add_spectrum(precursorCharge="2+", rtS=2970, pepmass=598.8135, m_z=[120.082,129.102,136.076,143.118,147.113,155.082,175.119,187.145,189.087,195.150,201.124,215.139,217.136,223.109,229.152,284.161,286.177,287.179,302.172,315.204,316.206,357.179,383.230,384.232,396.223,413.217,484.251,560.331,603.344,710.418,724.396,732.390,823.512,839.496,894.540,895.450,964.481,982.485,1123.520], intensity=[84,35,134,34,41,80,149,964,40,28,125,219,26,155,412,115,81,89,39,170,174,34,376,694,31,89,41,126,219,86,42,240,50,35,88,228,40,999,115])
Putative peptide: TLSYESVLER (near certain, 99%)
Mods: none
Calculated mass: 1195.6085 Da
Intensity explained: 52%
Backbone bonds with an ion: 5 of 9
From protein: Exodeoxyribonuclease 7 large subunit (xseA, Q578P4)
Protein's organism: Brucella abortus
Residues whose order the peaks leave open: T1-L2, S6-E9
Marked peaks: y1 (175.119); y5 (603.344); y6 (732.390); y7 (895.450); y8 (982.485); b2 (215.139); b3 (302.172); y8-18 (964.481); b3-18 (284.161); a2 (187.145); internal LS (201.124); imm Y (136.076)

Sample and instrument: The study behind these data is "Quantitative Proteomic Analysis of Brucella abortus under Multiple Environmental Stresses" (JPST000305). The sample analysed here came from Brucella abortus. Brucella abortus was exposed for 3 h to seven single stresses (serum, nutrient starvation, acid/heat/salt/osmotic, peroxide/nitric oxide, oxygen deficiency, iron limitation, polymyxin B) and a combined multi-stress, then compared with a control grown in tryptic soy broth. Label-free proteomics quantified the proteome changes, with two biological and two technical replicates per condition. Sample conditions: strain: 104-M; material: cells. Enzymatic digestion was performed using trypsin. The instrument in this experiment was Q Exactive.